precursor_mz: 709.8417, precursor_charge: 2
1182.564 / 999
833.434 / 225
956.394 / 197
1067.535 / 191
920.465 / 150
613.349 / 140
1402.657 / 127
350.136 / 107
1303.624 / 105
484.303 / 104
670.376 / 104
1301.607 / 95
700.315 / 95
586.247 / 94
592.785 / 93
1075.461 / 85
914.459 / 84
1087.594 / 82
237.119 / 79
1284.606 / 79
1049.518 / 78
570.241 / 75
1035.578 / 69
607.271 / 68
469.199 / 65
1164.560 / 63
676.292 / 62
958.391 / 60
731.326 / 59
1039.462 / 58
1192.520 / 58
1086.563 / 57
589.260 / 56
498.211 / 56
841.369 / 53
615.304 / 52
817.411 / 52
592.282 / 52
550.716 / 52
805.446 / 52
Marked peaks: y2 237.119 | b4 484.303 | y5 586.247 | b5 613.349 | b6 670.376 | a7 805.446 | b7 833.434 | b8 920.465 | b9-H2O 1049.518 | b9 1067.535 | b10-H2O 1164.560 | b10 1182.564 | y10 1192.520
Possible peptides:
1. LLKEEGYSFDFA	0.99
PTMs: none
Monoisotopic mass: 1417.6765 Da
Precursor mass error: -5.4 ppm
Intensity explained: 53%
Bonds covered: 8 of 11
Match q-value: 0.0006
Cleavage: one end was not made by the enzyme

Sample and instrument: The enzyme used for digestion was trypsin. Instrument: timsTOF Pro.